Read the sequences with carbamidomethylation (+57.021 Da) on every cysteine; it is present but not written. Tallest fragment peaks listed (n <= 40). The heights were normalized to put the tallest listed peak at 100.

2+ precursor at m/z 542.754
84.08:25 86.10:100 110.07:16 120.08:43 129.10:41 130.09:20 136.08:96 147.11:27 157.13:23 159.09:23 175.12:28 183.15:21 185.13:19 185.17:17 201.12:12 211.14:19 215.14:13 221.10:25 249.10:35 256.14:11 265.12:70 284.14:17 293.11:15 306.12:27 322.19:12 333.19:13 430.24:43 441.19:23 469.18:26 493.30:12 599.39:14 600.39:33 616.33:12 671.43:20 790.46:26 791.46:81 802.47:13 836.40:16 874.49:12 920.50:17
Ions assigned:
- y1, 147.11
- y2, 333.19
- y3, 430.24
- y4, 616.33
- y6, 836.40
- b2, 249.10
- b3, 306.12
- b4, 469.18
- y1-H2O, 129.10
- y1-NH3, 130.09
- a2, 221.10
- a4, 441.19
- imm. K-NH3, 84.08
- imm. H, 110.07
- imm. Y, 136.08
- imm. W, 159.09
Possible identities:
* [-17.0265]-QHGYWPWK, probability 99%
Modified residues: cyclisation to pyroglutamate on the N-terminus
Formula: C55H65N13O11
Monoisotopic mass: 1083.4927 Da
Backbone bonds with an ion: 6 of 7
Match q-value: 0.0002
Neutral mass: 1083.493 Da
Order not fixed by the main ion series: Q1-H2

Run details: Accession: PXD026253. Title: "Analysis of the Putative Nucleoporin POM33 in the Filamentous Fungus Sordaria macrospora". The sample is from Sordaria macrospora. Conditions of this sample: material: mycelium; medium: biomalt maize medium (BMM), liquid; time: 3 days growth; extract: anti-TagRFP-T pulldown, in-gel tryptic digest. The peptides result from digestion with trypsin. MS instrument: Q Exactive HF. Processing: isotope clusters collapsed and converted to charge 1; other peaks left as measured.